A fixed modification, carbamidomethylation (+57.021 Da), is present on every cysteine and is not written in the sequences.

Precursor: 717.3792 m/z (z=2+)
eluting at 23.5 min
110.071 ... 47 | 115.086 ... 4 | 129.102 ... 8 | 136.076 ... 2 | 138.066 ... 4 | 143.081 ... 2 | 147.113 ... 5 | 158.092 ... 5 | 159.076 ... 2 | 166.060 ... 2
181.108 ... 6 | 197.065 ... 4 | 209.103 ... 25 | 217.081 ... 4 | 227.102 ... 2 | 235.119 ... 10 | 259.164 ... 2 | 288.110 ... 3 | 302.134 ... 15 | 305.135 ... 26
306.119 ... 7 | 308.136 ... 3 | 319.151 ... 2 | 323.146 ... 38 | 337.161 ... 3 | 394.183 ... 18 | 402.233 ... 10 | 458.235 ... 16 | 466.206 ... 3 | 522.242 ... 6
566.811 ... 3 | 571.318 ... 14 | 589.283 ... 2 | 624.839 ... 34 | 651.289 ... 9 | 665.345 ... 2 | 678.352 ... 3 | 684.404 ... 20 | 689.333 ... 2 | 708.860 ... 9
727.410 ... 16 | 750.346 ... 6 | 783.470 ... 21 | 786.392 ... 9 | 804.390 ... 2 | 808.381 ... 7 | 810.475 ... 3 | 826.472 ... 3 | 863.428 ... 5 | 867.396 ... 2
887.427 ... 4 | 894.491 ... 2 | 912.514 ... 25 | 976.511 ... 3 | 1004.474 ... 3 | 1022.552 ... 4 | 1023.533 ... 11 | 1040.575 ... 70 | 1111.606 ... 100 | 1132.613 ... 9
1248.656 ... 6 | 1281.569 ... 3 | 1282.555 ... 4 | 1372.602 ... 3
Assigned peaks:
m/z 302.134: y3 +PEG
m/z 458.235: y4 +R
m/z 571.318: y5 +L
m/z 684.404: y6 +L
m/z 783.470: y7 +V
m/z 912.514: y8 +E
m/z 1040.575: y9 +Q
m/z 1111.606: y10 +A
m/z 1248.656: y11 +H
m/z 624.839: y11^2+
m/z 323.146: b3 +NAH
m/z 394.183: b4 +A
m/z 522.242: b5 +Q
m/z 651.289: b6 +E
m/z 750.346: b7 +V
m/z 863.428: b8 +L
m/z 976.511: b9 +L
m/z 1132.613: b10 +R
m/z 566.811: b10^2+
m/z 894.491: y8-H2O
m/z 1022.552: y9-H2O
m/z 1023.533: y9-NH3
m/z 305.135: b3-H2O
m/z 306.119: b3-NH3
m/z 158.092: a2
m/z 708.860: prec-NH3^2+
m/z 181.108: internal-AH-CO
m/z 209.103: internal-AH
m/z 227.102: internal-PE
m/z 337.161: internal-HAQ
m/z 466.206: internal-HAQE
m/z 110.071: Imm-H
Top hit: NAHAQEVLLRPEG
Certainty: very high, 99%
Mods: none; Formula: C61H100N20O20; Calculated monoisotopic mass: 1432.7423 Da; Matched intensity: 81%; Source protein: alpha-glucosidase (SMACR_05780, A0A8S8ZEP9); Protein positions: 482-494; Organism: Sordaria macrospora; Measured neutral mass: 1432.744 Da; Specificity: one end was not made by the enzyme; Order not shown by the fragments: N1-A2, P11-G13

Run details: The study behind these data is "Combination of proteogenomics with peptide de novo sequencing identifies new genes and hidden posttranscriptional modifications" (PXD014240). The biological material was derived from Sordaria macrospora. Recorded for this sample: strain: R19027 (wild type); genotype: wild type; genome: PRJNA391581; material: mycelium; time: 7 days; medium: BMM liquid medium; method: trypsin digestion, pH 8. Enzyme used for proteolysis: trypsin.